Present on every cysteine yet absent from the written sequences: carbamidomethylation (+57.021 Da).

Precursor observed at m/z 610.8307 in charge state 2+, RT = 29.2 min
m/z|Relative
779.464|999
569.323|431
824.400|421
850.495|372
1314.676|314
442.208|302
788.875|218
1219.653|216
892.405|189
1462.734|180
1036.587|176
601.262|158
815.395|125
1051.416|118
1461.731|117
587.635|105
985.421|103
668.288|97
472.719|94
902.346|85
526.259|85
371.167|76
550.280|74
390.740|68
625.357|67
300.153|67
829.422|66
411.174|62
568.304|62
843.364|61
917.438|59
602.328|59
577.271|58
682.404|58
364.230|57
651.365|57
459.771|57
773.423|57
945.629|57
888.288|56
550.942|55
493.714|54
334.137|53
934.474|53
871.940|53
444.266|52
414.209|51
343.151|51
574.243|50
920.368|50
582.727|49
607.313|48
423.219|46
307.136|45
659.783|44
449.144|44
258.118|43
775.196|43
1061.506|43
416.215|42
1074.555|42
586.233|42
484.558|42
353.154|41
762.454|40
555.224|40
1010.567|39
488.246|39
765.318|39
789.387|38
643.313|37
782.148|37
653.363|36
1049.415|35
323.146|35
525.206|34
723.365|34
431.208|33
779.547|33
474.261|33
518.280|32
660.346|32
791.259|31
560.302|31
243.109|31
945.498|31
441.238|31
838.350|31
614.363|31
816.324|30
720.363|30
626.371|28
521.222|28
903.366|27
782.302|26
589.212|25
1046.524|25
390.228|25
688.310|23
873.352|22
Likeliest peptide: SPWAPLPPVEK
Posterior probability: 0.99
PTMs: none; Monoisotopic mass: 1219.6601 Da; Error: -10.9 ppm; Matched intensity: 33%; Cleavages seen: 7 of 10; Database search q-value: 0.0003; Source protein: Uncharacterized protein (PDIGIT_LOCUS5570, A0A9W4UAN7); Position in protein: 340-350; Protein's organism: Periconia digitata; Order not shown by the fragments: S1-P2, P7-V9
Peaks accounted for:
* 779.464 = y7
* 569.323 = y5
* 850.495 = y8
* 442.208 = b4
* 1036.587 = y9
* 371.167 = b3
* 602.328 = prec-NH3++
* 682.404 = y6
* 414.209 = a4
* 423.219 = internal PPVE
* 1074.555 = b10
* 353.154 = b3-H2O
* 762.454 = y7-NH3
* 945.498 = b9
* 390.228 = y7++

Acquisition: Taxonomy: Periconia digitata. Recorded for this sample: strain: Y3 (CNCM I-4278); material: mycelium. Cleaved with trypsin. What were the spectra measured on? timsTOF Pro.